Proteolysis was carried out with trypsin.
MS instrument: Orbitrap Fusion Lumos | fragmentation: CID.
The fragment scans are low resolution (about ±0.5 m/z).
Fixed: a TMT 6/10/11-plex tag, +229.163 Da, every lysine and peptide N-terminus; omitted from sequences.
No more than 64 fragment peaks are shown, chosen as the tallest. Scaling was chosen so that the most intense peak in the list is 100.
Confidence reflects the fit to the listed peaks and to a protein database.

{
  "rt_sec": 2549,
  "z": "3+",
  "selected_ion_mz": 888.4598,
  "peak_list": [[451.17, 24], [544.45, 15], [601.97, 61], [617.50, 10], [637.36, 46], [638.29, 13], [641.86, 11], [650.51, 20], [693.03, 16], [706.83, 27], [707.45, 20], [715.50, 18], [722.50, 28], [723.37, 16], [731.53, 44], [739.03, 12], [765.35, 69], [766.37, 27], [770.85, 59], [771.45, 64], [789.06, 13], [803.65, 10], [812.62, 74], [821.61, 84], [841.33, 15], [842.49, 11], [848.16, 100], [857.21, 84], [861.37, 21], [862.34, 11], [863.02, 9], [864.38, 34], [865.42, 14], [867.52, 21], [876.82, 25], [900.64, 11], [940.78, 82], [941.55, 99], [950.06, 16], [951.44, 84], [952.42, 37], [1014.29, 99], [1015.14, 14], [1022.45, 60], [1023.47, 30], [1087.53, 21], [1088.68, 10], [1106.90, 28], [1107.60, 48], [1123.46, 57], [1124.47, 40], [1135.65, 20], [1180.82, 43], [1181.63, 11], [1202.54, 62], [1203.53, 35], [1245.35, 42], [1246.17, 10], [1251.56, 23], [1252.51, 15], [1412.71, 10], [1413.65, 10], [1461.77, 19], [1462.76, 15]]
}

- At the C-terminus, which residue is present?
  That is arginine (R).

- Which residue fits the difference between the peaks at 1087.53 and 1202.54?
  Delta = 115.01; match: aspartate (D) (residue mass 115.03).

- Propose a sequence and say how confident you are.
  HLM[Oxidation]TLVM[Oxidation]DPLQTASVQWFER
Confidence: almost certain, 99%
Competing matches: n/a

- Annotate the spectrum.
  {"y3": 451.17, "b7++": 544.45, "b8++": 601.97, "y4": 637.36, "y4 iso1": 638.29, "b9++": 650.51, "b10++": 706.83, "y12-H2O++": 722.50, "y12++": 731.53, "y5": 765.35, "y5 iso1": 766.37, "b11++": 770.85, "y13++": 789.06, "b12++": 821.61, "b5": 841.33, "b5 iso1": 842.49, "b13++": 857.21, "y6": 864.38, "y6 iso1": 865.42, "b14++": 900.64, "b15++": 950.06, "y7": 951.44, "y7 iso1": 952.42, "b16++": 1014.29, "y8": 1022.45, "y8 iso1": 1023.47, "b7": 1087.53, "b7 iso1": 1088.68, "b17++": 1106.90, "y9": 1123.46, "y9 iso1": 1124.47, "b18++": 1180.82, "b8": 1202.54, "b8 iso1": 1203.53, "b19++": 1245.35, "y10": 1251.56, "y10 iso1": 1252.51, "b10": 1412.71, "b10 iso1": 1413.65, "y12": 1461.77, "y12 iso1": 1462.76}

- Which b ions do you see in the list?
  b5, b7, b8, b9, b10, b11, b12, b13, b14, b15, b16, b17, b18 and b19.

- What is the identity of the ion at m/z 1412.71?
  m/z 1412.71 is due to b10, that is, the first 10 residues (HLMTLVMDPL), charge 1+.

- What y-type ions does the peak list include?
  y3, y4, y5, y6, y7, y8, y9, y10, y12 and y13.

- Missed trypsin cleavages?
  It has none.